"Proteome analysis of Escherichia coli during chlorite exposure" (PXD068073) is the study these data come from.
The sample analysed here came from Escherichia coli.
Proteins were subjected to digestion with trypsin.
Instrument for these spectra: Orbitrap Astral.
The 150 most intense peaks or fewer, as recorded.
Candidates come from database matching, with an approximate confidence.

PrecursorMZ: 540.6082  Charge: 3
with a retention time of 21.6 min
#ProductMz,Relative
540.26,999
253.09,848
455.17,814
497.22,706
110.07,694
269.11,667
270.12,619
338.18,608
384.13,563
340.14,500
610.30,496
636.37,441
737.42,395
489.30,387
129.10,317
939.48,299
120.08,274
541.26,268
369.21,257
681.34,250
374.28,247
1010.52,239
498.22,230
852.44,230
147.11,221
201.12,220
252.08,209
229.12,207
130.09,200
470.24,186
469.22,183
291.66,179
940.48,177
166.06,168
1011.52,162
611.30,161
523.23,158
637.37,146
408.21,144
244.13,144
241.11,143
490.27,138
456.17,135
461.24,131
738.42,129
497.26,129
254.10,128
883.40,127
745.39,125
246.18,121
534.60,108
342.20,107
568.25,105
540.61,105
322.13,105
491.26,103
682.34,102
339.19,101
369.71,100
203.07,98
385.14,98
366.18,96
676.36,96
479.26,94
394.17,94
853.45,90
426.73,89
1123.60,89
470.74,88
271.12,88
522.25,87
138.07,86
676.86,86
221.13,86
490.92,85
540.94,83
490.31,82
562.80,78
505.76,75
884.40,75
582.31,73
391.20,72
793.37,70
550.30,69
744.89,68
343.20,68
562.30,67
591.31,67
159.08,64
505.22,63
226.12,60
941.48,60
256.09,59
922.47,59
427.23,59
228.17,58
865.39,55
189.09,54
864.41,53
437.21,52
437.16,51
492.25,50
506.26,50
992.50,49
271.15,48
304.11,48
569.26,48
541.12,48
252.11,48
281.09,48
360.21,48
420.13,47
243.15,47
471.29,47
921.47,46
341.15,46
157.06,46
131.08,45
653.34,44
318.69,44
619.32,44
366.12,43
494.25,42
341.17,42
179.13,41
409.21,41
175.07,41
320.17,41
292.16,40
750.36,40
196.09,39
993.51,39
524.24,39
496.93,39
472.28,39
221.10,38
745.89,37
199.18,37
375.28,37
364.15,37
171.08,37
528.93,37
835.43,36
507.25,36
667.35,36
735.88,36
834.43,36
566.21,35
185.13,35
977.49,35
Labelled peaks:
147.11	y1
246.18	y2
374.28	y3
489.30	y4
636.37	y5
318.69	y5++
737.42	y6
369.21	y6++
852.44	y7
426.73	y7++
939.48	y8
470.24	y8++
1010.52	y9
505.76	y9++
1123.60	y10
562.30	y10++
676.36	y12++
744.89	y13++
496.93	y13+++
269.11	b2
384.13	b3
497.22	b4
610.30	b5
681.34	b6
341.17	b6++
883.40	b8
129.10	y1-H2O
130.09	y1-NH3
228.17	y2-H2O
179.13	y3-NH3++
471.29	y4-H2O
472.28	y4-NH3
360.21	y6-H2O++
834.43	y7-H2O
921.47	y8-H2O
461.24	y8-H2O++
992.50	y9-H2O
667.35	y12-H2O++
735.88	y13-H2O++
366.12	b3-H2O
750.36	b7-H2O
241.11	a2
469.22	a4
582.31	a5
653.34	a6
534.60	precursor-H2O+++
540.61	precursor+++
131.08	AS-CO internal
159.08	AS internal
175.07	SD-CO internal
185.13	IA internal
201.12	DI-CO internal
203.07	SD internal
229.12	DI internal
244.13	DK internal
253.09	HD internal
304.11	SDT internal
342.20	DII internal
343.20	DKV internal
364.15	DTF internal
366.18	HDI internal
391.20	FDK internal
479.26	HDII internal
490.27	FDKV internal
492.25	TFDK internal
110.07	H immonium
120.08	F immonium
254.10	HD internal 13C
369.71	y6++ 13C
375.28	y3 13C
385.14	b3 13C
427.23	y7++ 13C
470.74	y8++ 13C
490.31	y4 13C
498.22	b4 13C
506.26	y9++ 13C
540.94	precursor+++ 13C
562.80	y10++ 13C
611.30	b5 13C
637.37	y5 13C
676.86	y12++ 13C
682.34	b6 13C
738.42	y6 13C
835.43	y7-H2O 13C
853.45	y7 13C
884.40	b8 13C
940.48	y8 13C
941.48	y8 13C2
993.51	y9-H2O 13C
1011.52	y9 13C
Suggested sequence: MHDIIASDTFDKVK (0.99)
Modified residues: none
Calculated mass: 1618.8025 Da
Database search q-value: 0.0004
Protein match: Periplasmic chaperone Spy (spy, P77754)
Location: 87-100
Taxon: Escherichia coli
Peptide ends: one end was not made by the enzyme